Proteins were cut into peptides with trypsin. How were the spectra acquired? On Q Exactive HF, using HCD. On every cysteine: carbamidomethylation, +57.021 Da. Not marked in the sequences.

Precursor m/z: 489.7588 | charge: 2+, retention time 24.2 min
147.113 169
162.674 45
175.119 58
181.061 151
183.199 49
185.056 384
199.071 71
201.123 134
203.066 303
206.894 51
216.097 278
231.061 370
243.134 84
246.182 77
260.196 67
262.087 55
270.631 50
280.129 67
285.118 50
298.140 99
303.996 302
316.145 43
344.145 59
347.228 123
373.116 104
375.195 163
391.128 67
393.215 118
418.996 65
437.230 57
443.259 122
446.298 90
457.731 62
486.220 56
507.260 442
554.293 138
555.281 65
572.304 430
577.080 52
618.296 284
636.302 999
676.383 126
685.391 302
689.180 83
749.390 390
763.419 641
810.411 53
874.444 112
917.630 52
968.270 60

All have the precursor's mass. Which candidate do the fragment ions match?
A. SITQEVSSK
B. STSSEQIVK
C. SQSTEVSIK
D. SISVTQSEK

Candidate C.

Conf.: secure
Fragment assignments: 763.419 (y7); 216.097 (b2); 147.113 (y1); 676.383 (y6); 347.228 (y3); 874.444 (y8-NH3); 446.298 (y4); 199.071 (b2-NH3); 260.196 (y2); 285.118 (b3-H2O)
Probable co-eluting peptide: DDIENM[Oxidation]VK, 2+, precursor 490.22. Ions: 231.061 (b2); 246.182 (y2); 344.145 (b3); 393.215 (y3); 507.260 (y4); 636.302 (y5); 749.390 (y6)